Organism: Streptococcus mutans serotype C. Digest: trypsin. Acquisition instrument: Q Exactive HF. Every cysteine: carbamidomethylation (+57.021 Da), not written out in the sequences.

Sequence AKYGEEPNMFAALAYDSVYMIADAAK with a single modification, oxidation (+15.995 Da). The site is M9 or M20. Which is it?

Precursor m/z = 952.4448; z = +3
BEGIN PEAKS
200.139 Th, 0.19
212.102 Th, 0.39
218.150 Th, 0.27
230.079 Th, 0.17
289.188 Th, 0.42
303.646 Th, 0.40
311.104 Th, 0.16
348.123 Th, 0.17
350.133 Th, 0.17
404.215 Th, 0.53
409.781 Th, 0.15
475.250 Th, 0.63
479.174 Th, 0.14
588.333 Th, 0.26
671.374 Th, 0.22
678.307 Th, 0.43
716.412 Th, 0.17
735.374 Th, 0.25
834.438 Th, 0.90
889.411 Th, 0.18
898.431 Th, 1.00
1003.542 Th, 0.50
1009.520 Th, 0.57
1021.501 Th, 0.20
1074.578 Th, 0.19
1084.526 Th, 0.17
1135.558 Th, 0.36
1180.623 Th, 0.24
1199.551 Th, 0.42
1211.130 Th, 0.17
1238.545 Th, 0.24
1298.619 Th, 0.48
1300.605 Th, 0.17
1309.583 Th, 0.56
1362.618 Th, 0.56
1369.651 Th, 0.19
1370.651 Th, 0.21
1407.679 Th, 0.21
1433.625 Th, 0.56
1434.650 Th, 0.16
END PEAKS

The modified site is M20, giving AKYGEEPNMFAALAYDSVYM[+15.9949]IADAAK. Modification at M20 explains y8 at 898.431, b12 at 1309.583 and y12 at 1362.618; modification at M9 does not.

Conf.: 0.99
Assignments: b2 (200.139), int PN (212.102), y2 (218.150), y3 (289.188), int YM[+15.9949] (311.104), int YGE (350.133), y4 (404.215), y5 (475.250), int YGEE (479.174), y6 (588.333), y7-CH4SO (671.374), b6 (678.307), y7 (735.374), y8-CH4SO (834.438), b8 (889.411), y8 (898.431), y10 (1084.526), y11-CH4SO (1135.558), y11 (1199.551), b11 (1238.545), y12-CH4SO (1298.619), b12 (1309.583), y12 (1362.618), y13-CH4SO (1369.651), y13-CH4SO iso1 (1370.651)